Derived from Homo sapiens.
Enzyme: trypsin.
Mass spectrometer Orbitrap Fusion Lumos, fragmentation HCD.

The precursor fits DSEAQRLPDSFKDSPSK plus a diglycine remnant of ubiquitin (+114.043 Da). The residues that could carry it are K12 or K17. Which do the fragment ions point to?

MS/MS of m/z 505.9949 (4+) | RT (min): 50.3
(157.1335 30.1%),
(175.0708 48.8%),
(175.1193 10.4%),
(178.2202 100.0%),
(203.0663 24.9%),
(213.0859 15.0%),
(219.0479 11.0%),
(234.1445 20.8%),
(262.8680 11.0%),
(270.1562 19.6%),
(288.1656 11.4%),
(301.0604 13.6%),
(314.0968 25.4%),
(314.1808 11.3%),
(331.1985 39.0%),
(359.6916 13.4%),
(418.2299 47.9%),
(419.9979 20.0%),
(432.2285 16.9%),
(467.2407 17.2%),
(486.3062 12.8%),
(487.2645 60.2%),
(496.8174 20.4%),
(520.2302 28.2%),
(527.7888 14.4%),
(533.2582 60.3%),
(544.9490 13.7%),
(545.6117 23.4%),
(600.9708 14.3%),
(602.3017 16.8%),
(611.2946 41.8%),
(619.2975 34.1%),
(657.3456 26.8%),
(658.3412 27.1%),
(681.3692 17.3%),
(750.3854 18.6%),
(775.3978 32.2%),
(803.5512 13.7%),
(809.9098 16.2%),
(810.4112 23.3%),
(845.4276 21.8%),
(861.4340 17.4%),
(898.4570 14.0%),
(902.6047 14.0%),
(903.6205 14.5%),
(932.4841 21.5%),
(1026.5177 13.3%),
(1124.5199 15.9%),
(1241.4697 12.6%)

With the modification on K12 there is a fit to y3 at 331.1985, y4 at 418.2299 and y5 at 533.2582; with it on K17 there is not. K12 is the modified position, so the peptide reads DSEAQRLPDSFK(gg)DSPSK.

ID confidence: confident, 99%
Interpreted peaks: 234.14 is y2, 331.20 is y3, 418.23 is y4, 533.26 is y5, 775.40 is y6, 1124.52 is y9, 611.29 is y10 2+, 809.91 is y13 2+, 845.43 is y14 2+, 203.07 is b2, 314.10 is b3-H2O, 175.07 is a2, 810.41 is y13 2+ isotope